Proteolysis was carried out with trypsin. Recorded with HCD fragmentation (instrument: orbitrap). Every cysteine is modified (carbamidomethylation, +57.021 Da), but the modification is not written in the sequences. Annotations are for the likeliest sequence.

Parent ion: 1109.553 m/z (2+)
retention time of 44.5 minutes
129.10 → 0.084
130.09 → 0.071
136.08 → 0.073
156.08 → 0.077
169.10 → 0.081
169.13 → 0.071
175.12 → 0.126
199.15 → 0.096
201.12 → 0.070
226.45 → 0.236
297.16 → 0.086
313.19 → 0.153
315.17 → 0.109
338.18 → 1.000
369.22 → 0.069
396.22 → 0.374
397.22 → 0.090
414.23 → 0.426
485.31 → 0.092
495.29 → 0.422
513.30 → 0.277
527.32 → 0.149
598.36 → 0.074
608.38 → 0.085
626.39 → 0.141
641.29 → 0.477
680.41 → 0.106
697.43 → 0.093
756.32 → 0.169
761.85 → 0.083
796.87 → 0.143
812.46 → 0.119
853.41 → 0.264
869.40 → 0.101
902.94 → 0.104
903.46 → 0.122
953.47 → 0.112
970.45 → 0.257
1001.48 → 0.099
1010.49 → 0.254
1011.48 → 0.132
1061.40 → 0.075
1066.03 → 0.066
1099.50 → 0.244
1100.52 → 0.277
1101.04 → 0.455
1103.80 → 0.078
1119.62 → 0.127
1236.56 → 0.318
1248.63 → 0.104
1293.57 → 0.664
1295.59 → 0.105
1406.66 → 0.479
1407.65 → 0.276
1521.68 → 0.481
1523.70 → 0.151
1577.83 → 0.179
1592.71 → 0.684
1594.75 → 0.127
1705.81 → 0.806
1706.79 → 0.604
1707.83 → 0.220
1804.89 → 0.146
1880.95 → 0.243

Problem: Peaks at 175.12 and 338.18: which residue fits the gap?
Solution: The peaks are 163.06 apart, matching tyrosine (Y) with residue mass 163.06.

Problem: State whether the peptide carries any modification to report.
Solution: No, there is none to report.

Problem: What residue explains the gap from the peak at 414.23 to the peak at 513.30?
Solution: With a residue mass of 99.07, valine (V) matches the gap of 99.07.

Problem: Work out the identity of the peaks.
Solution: y1 +R = 175.12; y2 +Y = 338.18; y5 +TSD = 641.29; y6 +D = 756.32; y7 +L = 869.40; y8 +T = 970.45; y9 +E = 1099.50; y10 +H = 1236.56; y11 +G = 1293.57; y12 +L = 1406.66; y13 +D = 1521.68; y14 +A = 1592.71; y14(2+) = 796.87; y15 +L = 1705.81; y15(2+) = 853.41; y16 +V = 1804.89; y16(2+) = 902.94; y17(2+) +T = 953.47; y18(2+) +N = 1010.49; b2 +VV = 199.15; b3 +N = 313.19; b4 +T = 414.23; b5 +V = 513.30; b6 +L = 626.39; b7 +A = 697.43; b8 +D = 812.46; b11 +LGH = 1119.62; b15 = 1577.83; b18 +TSD = 1880.95; y18-18(2+) = 1001.48; b4-18 = 396.22; b5-18 = 495.29; b6-18 = 608.38; b7-17 = 680.41; a5 = 485.31; precursor-17(2+) = 1101.04; internal TV = 201.12; internal VNT-18 = 297.16; internal VNT = 315.17; Y immonium = 136.08

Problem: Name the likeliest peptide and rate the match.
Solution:
#1 VVNTVLADLGHETLDTSDYR [99%]

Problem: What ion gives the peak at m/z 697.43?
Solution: m/z 697.43, ion b7, the first 7 residues (VVNTVLA), charge 1+.

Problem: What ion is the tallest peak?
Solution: The peak at m/z 338.18 is assigned to y2, which represents the last 2 residues (YR), charge 1+.

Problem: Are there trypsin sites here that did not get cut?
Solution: Missed cleavages: none.

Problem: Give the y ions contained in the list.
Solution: y1, y2, y5, y6, y7, y8, y9, y10, y11, y12, y13, y14, y15, y16, y17 and y18.